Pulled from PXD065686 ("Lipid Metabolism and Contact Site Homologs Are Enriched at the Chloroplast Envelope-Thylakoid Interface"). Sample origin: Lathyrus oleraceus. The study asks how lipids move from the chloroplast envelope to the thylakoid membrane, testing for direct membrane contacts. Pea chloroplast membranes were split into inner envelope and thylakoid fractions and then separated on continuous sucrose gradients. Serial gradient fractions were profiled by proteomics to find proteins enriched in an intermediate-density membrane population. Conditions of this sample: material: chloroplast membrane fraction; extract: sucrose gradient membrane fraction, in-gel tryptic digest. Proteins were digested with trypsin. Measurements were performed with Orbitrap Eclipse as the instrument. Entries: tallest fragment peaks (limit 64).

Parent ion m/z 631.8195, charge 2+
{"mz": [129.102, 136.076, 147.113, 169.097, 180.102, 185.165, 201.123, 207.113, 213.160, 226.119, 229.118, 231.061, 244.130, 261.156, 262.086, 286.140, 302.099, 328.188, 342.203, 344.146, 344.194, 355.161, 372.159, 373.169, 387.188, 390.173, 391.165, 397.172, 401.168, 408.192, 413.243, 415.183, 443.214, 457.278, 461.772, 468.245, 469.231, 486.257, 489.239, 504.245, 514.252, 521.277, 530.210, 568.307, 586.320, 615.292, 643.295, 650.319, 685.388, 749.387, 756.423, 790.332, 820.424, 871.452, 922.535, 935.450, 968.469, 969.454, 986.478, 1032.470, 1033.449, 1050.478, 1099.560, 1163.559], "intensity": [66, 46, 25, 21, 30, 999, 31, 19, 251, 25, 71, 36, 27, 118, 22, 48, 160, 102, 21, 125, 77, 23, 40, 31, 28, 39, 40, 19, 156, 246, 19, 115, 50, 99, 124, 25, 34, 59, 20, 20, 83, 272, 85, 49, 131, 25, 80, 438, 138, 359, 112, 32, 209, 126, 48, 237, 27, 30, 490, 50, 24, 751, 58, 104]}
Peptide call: VLDDAVELM(+15.99)NK
Probability: 99%
Alternatives: none close
PTMs: oxidation on M9; Elemental formula: C53H91N13O20S; Theoretical neutral mass: 1261.6224 Da; Intensity explained: 88%; Bond coverage: 10 of 10; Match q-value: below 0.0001; Protein: Uncharacterized protein (KIW84_031567, A0A9D5AVE4); Measured neutral mass: 1261.624 Da; Stretches of unproven order: none
Annotated peaks: 185.165: a2+, 1050.478: y9+, 986.478: y9-CH4SO+, 650.319: y5+, 749.387: y6+, 521.277: y4+, 213.160: b2+, 408.192: y3+, 935.450: y8+, 820.424: y7+, 302.099: internal DDA, 401.168: internal DDAV, 685.388: y6-CH4SO+, 586.320: y5-CH4SO+, 871.452: y8-CH4SO+, 344.146: internal LDD, 261.156: y2+, 415.183: internal LDDA, 756.423: y7-CH4SO+, 1163.559: y10+, 328.188: b3+, 457.278: y4-CH4SO+, 514.252: b5+, 344.194: y3-CH4SO+, 229.118: internal LD, 129.102: y1-H2O+, 486.257: a5+, 1099.560: y10-CH4SO+, 443.214: b4+, 1032.470: y9-H2O+, 286.140: internal DAV, 391.165: y3-NH3+, 231.061: internal DD, 201.123: internal LD-CO, 244.130: y2-NH3+, 147.113: y1+, 1033.449: y9-NH3+, 262.086: internal M(+15.99)N, 342.203: internal VEL, 504.245: y4-NH3+, 489.239: internal VELM(+15.99), 413.243: internal AVEL